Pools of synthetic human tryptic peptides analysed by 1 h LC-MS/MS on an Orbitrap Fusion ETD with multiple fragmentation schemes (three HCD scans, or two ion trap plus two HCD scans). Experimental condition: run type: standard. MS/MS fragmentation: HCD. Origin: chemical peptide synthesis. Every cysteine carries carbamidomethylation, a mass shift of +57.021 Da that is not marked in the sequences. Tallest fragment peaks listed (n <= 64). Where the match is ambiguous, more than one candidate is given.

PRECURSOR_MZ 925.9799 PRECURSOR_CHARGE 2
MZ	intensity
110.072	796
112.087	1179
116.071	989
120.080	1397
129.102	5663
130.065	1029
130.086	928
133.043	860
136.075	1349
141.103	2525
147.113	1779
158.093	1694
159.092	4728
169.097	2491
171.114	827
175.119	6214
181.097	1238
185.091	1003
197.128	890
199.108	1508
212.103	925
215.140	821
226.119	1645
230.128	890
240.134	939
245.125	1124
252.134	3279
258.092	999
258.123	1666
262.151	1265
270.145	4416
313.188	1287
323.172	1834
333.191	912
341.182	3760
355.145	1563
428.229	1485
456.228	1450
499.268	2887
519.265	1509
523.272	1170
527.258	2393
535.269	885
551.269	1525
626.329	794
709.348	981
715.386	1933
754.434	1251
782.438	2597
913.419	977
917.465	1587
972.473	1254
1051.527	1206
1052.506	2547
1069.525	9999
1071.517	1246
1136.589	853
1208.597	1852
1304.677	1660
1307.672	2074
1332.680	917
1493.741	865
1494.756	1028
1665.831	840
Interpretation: APTAWVRPPCPVWASR 0.99
Molecular formula: C85H127N25O20S
Monoisotopic mass: 1849.9410 Da
Error: +2.3 ppm
Explained intensity: 75%
Neutral mass: 1849.945 Da
Peak annotations: 175.119 -> y1, 262.151 -> y2, 333.191 -> y3, 519.265 -> y4, 715.386 -> y6, 972.473 -> y8, 1069.525 -> y9, 535.269 -> y9 2+, 169.097 -> b2, 270.145 -> b3, 341.182 -> b4, 527.258 -> b5, 626.329 -> b6, 782.438 -> b7, 1332.680 -> b12, 158.093 -> y1-NH3, 245.125 -> y2-NH3, 1051.527 -> y9-H2O, 1052.506 -> y9-NH3, 1208.597 -> y10-NH3, 1307.672 -> y11-NH3, 1493.741 -> y12-NH3, 1665.831 -> y14-NH3, 252.134 -> b3-H2O, 323.172 -> b4-H2O, 141.103 -> a2, 313.188 -> a4, 499.268 -> a5, 754.434 -> a7, 917.465 -> precursor-NH3 2+, 171.114 -> internal PT-CO, 181.097 -> internal PT-H2O, 197.128 -> internal PV, 199.108 -> internal PT, 230.128 -> internal AW-CO, 258.092 -> internal PC, 258.123 -> internal AW, 355.145 -> internal PPC, 551.269 -> internal PPCPV, 112.087 -> immonium R-NH3, 133.043 -> immonium C(cam), 159.092 -> immonium W, 1494.756 -> y12-NH3 iso1